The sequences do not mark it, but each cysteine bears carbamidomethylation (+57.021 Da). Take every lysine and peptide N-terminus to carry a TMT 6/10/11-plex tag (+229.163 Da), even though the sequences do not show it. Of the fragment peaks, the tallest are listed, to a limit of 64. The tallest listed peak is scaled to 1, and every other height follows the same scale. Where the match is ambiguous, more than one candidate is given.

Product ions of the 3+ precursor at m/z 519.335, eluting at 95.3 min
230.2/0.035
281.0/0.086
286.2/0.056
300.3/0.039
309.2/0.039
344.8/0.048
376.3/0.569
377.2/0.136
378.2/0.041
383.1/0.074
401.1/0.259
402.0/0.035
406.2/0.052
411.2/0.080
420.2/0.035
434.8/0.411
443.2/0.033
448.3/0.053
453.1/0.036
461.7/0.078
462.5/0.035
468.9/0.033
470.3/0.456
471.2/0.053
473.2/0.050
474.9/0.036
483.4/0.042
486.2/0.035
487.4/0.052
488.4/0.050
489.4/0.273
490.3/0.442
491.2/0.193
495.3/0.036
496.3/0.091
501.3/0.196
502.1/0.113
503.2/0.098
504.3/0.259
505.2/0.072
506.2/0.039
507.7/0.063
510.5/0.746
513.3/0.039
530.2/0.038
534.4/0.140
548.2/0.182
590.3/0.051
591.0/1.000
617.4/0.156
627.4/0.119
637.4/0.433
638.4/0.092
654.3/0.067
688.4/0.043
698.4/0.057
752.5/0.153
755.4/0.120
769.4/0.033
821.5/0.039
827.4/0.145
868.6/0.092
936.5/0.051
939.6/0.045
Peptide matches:
1. INNIALAQIK, 0.85
Formula: C65[13C]8H128N16[15N]2O18; Matched intensity: 43%; Bonds covered: 5 of 9; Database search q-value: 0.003; Protein: Leucine-rich PPR motif-containing protein, mitochondrial (LRPPRC, P42704); Residues: 1180-1189; Species: Homo sapiens; Neutral mass: 1554.983 Da; Peptide ends: one end was not made by the enzyme; Residues whose order the peaks leave open: I1-A5
Peak identities: 309.2: y(3)²⁺; 376.3: y(1); 377.2: y(1) 13C; 401.1: y(5)²⁺; 434.8: b(6)²⁺; 470.3: b(7)²⁺; 489.4: y(2); 534.4: b(8)²⁺; 591.0: b(9)²⁺; 617.4: y(3); 688.4: y(4); 755.4: b(5); 868.6: b(6); 939.6: b(7)

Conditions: The sample was taken from Homo sapiens. Recorded for this sample: fraction: 2. Enzymatic digestion was performed using trypsin. Mass spectrometer: Orbitrap Fusion Lumos. Fragmentation method: CID. MS2 resolution: low (0.5 m/z tolerance).